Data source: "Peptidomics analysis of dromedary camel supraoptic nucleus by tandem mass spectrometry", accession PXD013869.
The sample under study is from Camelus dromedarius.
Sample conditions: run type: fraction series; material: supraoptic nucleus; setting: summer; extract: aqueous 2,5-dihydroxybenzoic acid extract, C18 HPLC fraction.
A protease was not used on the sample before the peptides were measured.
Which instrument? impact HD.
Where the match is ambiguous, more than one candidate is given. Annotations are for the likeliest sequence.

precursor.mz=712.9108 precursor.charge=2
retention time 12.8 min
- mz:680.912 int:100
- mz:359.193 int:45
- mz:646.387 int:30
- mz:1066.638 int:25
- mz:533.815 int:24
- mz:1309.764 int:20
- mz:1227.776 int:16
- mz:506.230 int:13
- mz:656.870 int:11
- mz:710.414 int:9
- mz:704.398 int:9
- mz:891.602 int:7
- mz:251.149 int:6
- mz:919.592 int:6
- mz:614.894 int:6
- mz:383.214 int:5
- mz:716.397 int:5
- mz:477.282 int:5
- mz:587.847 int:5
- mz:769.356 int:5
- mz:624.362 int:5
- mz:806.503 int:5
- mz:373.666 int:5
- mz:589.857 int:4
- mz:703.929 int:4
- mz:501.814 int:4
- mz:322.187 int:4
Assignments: y3 +PKD = 359.193, y4 +M[Oxidation] = 506.230, y10^2 = 587.847, b2 +IH = 251.149, b3 +A = 322.187, b7 = 806.503, b8 +I = 919.592, b9 +M[Oxidation] = 1066.638, b9^2 = 533.815, b11^2 +PK = 646.387, b11-CH4SO = 1227.776, a8 = 891.602, prec-CH4SO^2 = 680.912, prec-NH3^2 = 704.398
Rank 1: IHAKRVTIM[Oxidation]PKD
Chance of being right: 99%
Alternative assignments: none found
Intensity explained: 77%; Precursor neutral mass: 1423.807 Da; Order not shown by the fragments: I1-H2, K4-T7, P10-K11